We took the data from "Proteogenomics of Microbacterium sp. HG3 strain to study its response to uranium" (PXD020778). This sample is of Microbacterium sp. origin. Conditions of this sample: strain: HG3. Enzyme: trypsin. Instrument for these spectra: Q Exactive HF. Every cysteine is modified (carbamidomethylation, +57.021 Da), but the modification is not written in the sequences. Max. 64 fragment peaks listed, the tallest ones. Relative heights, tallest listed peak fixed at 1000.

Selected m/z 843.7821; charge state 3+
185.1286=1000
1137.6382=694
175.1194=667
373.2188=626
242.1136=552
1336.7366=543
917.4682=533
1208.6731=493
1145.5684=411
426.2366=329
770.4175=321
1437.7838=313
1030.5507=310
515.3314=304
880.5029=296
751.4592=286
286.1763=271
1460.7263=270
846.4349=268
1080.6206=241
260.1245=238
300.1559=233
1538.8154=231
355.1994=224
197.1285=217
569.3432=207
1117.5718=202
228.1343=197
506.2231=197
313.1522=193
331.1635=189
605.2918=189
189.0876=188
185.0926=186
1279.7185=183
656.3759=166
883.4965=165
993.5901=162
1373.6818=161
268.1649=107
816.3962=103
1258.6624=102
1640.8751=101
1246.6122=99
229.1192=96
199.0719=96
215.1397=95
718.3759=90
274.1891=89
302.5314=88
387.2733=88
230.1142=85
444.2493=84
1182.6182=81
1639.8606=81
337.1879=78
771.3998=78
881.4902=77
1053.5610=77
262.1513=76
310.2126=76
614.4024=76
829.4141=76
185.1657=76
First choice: AITSALDAFTTTGAAGSIEHVQLVR
Assignment confidence: very strong, 99%
PTMs: none | Elemental formula: C110H181N31O37 | Calculated monoisotopic mass: 2528.3235 Da | Precursor error: +0.4 ppm | Bonds covered: 19 of 24 | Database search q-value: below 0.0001 | Residues the ladder does not order: A1-I2, S4-A5, L6-F9
Ion assignments: 175.1194 (y1) | 185.1286 (b2) | 189.0876 (int(TS)) | 197.1285 (int(IT-H2O)) | 215.1397 (int(IT)) | 229.1192 (int(LD)) | 230.1142 (int(TGA)) | 242.1136 (int(TSA-H2O)) | 260.1245 (int(TSA)) | 268.1649 (b3-H2O) | 274.1891 (y2) | 286.1763 (b3) | 300.1559 (int(ALD)) | 331.1635 (int(TTGA)) | 355.1994 (b4-H2O) | 387.2733 (y3) | 426.2366 (b5-H2O) | 444.2493 (b5) | 515.3314 (y4) | 614.4024 (y5) | 751.4592 (y6) | 880.5029 (y7) | 993.5901 (y8) | 1080.6206 (y9) | 1137.6382 (y10) | 1208.6731 (y11) | 1279.7185 (y12) | 1336.7366 (y13) | 1437.7838 (y14) | 1538.8154 (y15) | 1639.8606 (y16) | 1640.8751 (y16+i)
Probably co-isolated: GAVSDLDLAQIVDESR, 2+, precursor 844.43. Ions: 228.1343 (b3) | 262.1513 (y2) | 506.2231 (y4) | 605.2918 (y5) | 718.3759 (y6) | 846.4349 (y7) | 917.4682 (y8) | 1030.5507 (y9) | 1258.6624 (y11) | 1460.7263 (y13)